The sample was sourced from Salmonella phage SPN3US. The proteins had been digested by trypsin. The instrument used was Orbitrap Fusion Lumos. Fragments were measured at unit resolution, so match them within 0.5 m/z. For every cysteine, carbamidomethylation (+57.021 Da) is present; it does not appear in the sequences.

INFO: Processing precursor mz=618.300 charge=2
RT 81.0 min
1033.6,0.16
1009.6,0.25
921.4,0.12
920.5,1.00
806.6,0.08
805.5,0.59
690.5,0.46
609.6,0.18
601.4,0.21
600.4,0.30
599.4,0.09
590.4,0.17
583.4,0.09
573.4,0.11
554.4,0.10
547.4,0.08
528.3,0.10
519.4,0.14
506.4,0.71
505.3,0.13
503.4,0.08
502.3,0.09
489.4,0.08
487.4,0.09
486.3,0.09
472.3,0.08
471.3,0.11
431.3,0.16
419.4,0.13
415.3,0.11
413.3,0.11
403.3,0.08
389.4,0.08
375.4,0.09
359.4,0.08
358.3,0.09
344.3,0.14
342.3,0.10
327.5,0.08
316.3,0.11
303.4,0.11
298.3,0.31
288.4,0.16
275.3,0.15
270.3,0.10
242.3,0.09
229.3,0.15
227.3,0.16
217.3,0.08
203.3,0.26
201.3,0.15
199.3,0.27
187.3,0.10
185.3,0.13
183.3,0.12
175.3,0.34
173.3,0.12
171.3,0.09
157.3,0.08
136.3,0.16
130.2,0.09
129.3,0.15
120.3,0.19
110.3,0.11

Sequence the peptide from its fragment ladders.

Precursor record: m/z 618.300 | charge 2+ | neutral mass 1234.585 Da.

In the y series, reading runs from the C-terminus and begins at water plus a proton (19.018):
y1 175.3: +156.3 = R
y2 288.4: +113.1 = L/I
y3 419.4: +131.0 = M
y4 506.4: +87.0 = S
y6 690.5: +184.1 = a mass that would fit A + L/I, or P + S
y7 805.5: +115.0 = D
y8 920.5: +115.0 = D
y9 1033.6: +113.1 = L/I
Gap from the last y ion to MH+: 202.0 = a mass that would fit A + M, or D + S, or T + T

b series, read from the N-terminus, beginning at a proton (1.007):
b2 203.3: +202.3 = a mass that would fit A + M, or D + S, or T + T
b3 316.3: +113.0 = L/I
b4 431.3: +115.0 = D

These steps get as far as <gap 202.3>LDD<gap 184.1>SMLR, leaving the gaps open. Any L could be I.

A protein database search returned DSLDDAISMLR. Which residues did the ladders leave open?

The gap of 202.3 is DS, calculated 202.059.
The gap of 184.1 is AI, calculated 184.121.
Total: 1234.586 Da calculated, 1234.585 Da from the precursor.

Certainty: 99%
Assigned peaks: 157.3 [y_1-H2O], 175.3 [y_1], 203.3 [b_2], 270.3 [y_2-H2O], 288.4 [y_2], 298.3 [b_3-H2O], 316.3 [b_3], 413.3 [b_4-H2O], 419.4 [y_3], 431.3 [b_4], 489.4 [y_4-NH3], 506.4 [y_4], 528.3 [b_5-H2O], 599.4 [b_6-H2O], 609.6 [precursor-H2O^2], 690.5 [y_6], 805.5 [y_7], 806.6 [y_7+i], 920.5 [y_8], 921.4 [y_8+i], 1033.6 [y_9]